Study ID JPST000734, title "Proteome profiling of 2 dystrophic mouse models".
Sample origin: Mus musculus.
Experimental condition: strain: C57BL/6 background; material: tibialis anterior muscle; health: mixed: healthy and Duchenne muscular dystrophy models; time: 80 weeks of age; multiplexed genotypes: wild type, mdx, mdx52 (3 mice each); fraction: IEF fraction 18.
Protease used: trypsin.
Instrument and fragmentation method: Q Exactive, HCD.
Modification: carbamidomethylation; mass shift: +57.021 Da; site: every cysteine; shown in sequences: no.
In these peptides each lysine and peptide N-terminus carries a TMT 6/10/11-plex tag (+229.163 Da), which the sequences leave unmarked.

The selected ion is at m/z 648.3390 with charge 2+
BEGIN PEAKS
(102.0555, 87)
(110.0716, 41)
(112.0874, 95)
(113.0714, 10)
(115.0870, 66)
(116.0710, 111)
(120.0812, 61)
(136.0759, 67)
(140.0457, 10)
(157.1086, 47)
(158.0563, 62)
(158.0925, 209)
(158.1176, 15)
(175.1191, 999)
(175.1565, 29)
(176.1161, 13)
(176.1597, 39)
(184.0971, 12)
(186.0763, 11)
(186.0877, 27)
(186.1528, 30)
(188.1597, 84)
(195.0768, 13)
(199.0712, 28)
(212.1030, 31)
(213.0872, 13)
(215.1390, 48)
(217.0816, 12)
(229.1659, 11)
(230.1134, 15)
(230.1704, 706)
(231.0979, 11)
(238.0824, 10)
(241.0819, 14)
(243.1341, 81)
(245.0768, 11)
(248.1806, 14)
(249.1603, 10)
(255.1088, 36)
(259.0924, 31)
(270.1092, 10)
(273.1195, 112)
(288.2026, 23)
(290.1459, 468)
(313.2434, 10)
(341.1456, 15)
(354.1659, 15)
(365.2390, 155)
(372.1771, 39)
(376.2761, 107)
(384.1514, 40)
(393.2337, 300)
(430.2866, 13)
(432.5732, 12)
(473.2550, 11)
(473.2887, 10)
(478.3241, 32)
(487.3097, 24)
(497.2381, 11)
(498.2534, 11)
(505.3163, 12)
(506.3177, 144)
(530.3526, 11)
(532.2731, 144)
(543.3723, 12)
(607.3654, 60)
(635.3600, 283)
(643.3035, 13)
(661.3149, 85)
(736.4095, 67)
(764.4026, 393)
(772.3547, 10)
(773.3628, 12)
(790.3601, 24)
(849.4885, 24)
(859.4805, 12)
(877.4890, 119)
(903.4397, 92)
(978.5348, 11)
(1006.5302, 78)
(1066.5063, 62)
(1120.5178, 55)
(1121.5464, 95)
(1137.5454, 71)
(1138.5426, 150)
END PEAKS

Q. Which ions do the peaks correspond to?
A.
mz,ion
102.0555,E immonium
112.0874,R-NH3 immonium
136.0759,Y immonium
157.1086,y1-H2O
158.0925,y1-NH3
175.1191,y1
215.1390,int(LE-CO)
217.0816,int(ED-CO)
230.1704,whole tag
231.0979,int(EE-CO)
241.0819,int(EE-H2O)
243.1341,int(LE)
245.0768,int(ED)
259.0924,int(EE)
273.1195,y2-NH3
290.1459,y2
354.1659,int(LEE-H2O)
365.2390,a1
372.1771,int(LEE)
393.2337,b1
478.3241,a2
506.3177,b2
532.2731,y4
607.3654,a3
635.3600,b3
643.3035,y5-H2O
661.3149,y5
736.4095,a4
764.4026,b4
772.3547,y6-H2O
790.3601,y6
849.4885,a5
859.4805,b5-H2O
877.4890,b5
903.4397,y7
978.5348,a6
1006.5302,b6
1121.5464,b7

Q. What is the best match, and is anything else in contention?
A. YLEELEDR, probability 99%

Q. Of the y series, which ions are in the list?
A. y1, y2, y4, y5, y6 and y7.

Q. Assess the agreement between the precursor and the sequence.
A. +2.1 ppm, based on a calculated m/z of 648.3377.

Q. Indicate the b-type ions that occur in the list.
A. b1, b2, b3, b4, b5, b6 and b7.